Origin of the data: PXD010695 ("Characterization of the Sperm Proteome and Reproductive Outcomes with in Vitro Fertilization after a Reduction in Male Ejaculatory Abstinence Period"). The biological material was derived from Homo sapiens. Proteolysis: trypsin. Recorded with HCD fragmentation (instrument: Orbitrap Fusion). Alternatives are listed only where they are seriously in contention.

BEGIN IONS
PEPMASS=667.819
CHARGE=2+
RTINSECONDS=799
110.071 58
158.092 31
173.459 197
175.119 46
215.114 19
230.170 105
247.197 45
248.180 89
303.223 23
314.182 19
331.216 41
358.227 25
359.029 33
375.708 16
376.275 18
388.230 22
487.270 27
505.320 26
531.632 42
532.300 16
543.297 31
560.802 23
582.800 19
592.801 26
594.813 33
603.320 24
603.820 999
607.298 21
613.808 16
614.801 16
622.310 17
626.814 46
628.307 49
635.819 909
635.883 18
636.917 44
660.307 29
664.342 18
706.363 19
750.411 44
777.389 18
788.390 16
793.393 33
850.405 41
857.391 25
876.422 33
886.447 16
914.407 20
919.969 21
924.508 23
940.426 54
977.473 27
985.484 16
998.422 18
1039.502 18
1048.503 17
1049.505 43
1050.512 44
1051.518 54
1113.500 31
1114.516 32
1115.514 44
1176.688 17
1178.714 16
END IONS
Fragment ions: 175.119 = y(1) +R, 331.216 = b(1) +[+229.1629]-T, 607.298 = b(3) +M[+15.9949]E, 857.391 = b(5) +YS, 158.092 = y(1)-NH3, 215.114 = y(2)-NH3, 314.182 = y(3)-NH3, 664.342 = y(6)-CH4SO, 543.297 = b(3)-CH4SO, 706.363 = b(4)-CH4SO, 793.393 = b(5)-CH4SO, 940.426 = b(6)-CH4SO, 1039.502 = b(7)-CH4SO, 303.223 = a(1), 635.819 = parent-CH4SO²⁺, 230.170 = intact tag
Possible peptides:
1. [+229.1629]-TM[+15.9949]EYSM[+15.9949]VGR - 0.90
PTMs: a TMT 6/10/11-plex tag on the N-terminus, oxidation on M2 and oxidation on M6 | Calculated mass: 1333.6209 Da | Intensity explained: 36% | Backbone bonds with an ion: 4 of 8 | Source protein: Radial spoke head protein 3 homolog (RSPH3, Q86UC2) | Protein positions: 445-453 | Species: Homo sapiens | Order not fixed by the main ion series: M2-E3, Y4-S5, M6-G8